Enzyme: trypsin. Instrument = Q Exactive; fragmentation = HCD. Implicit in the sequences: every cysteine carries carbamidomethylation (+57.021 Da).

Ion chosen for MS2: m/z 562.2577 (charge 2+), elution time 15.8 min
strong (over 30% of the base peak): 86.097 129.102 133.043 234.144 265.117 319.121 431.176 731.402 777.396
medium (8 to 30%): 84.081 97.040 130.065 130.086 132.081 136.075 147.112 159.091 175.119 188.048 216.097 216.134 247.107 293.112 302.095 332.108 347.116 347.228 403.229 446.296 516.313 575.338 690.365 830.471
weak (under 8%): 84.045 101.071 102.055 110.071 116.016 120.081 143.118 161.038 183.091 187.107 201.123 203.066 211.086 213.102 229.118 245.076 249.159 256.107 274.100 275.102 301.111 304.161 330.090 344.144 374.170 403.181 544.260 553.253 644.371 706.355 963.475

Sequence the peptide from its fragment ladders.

Precursor m/z = 562.2577, charge = 2+, neutral mass = 1122.501 Da.

The y ions, taken from the C-terminus, build up from water plus a proton (19.018):
y1 147.112: +128.094 = K
y2 234.144: +87.032 = S
y3 347.228: +113.084 = L/I
y4 446.296: +99.068 = V
y5 575.338: +129.042 = E
y6 690.365: +115.027 = D
y7 777.396: +87.031 = S
y8 963.475: +186.079 = W
MH+ minus the last y ion: 160.03 = C(+57.02)

We match the spectrum to CWSDEVISK, calculated mass 1122.502 Da. Caveat: nothing in these steps tells L from I.

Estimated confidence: very strong
Marked peaks: [(319.121, "a2"), (86.097, "Imm-L/I"), (234.144, "y2"), (777.396, "y7"), (133.043, "a1"), (129.102, "y1-H2O"), (431.176, "internal SDEV"), (332.108, "internal SDE"), (147.112, "y1"), (347.228, "y3"), (84.081, "Imm-K-NH3"), (347.116, "b2"), (130.086, "y1-NH3"), (159.091, "Imm-W"), (216.134, "y2-H2O"), (446.296, "y4"), (690.365, "y6"), (575.338, "y5"), (203.066, "internal SD"), (344.144, "internal DEV"), (102.055, "Imm-E"), (245.076, "internal DE"), (84.045, "Imm-E-H2O"), (963.475, "y8"), (201.123, "internal IS"), (229.118, "internal EV"), (553.253, "p-H2O^2")]